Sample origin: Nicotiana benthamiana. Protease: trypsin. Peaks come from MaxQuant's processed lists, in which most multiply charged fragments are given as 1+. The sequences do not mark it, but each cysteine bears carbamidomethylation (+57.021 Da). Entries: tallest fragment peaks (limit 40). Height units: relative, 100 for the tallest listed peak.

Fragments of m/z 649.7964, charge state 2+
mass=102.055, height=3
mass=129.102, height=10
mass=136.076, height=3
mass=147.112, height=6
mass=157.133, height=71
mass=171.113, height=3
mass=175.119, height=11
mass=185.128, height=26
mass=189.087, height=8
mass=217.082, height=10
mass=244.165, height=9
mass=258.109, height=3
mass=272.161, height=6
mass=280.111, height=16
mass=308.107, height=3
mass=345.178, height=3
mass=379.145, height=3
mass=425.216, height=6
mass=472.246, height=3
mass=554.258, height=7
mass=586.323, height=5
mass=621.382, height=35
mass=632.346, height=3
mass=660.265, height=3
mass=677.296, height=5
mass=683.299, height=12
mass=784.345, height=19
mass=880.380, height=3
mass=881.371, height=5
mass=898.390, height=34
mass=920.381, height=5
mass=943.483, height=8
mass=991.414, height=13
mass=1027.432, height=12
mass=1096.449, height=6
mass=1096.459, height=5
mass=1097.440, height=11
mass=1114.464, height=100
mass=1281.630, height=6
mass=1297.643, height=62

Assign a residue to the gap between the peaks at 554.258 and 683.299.
The peaks are 129.041 apart, matching glutamate (E) with residue mass 129.043.

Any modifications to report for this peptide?
None to report.

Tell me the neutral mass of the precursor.
By the relation M = (m/z − 1.00728) × 2, M is 1297.578 Da.

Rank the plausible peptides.
AISENTEESYR, confident

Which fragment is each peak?
1114.464 -> y9; 157.133 -> a2; 898.390 -> y7; 185.128 -> b2; 784.345 -> y6; 683.299 -> y5; 1027.432 -> y8; 175.119 -> y1; 1097.440 -> y9-NH3; 217.082 -> internal SE; 244.165 -> a3; 189.087 -> internal SE-CO; 554.258 -> y4; 272.161 -> b3; 425.216 -> y3; 881.371 -> y7-NH3; 1096.459 -> y9-H2O; 136.076 -> immonium Y; 102.055 -> immonium E; 880.380 -> y7-H2O

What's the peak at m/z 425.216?
Peak at m/z 425.216, assigned y3: the last 3 residues (SYR), charge 1+.

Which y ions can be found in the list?
y1, y3, y4, y5, y6, y7, y8 and y9.

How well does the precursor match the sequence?
Compared with the calculated m/z (649.7966), the error amounts to -0.3 ppm.

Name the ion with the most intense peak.
m/z 1114.464: y9, the last 9 residues (SENTEESYR), charge 1+.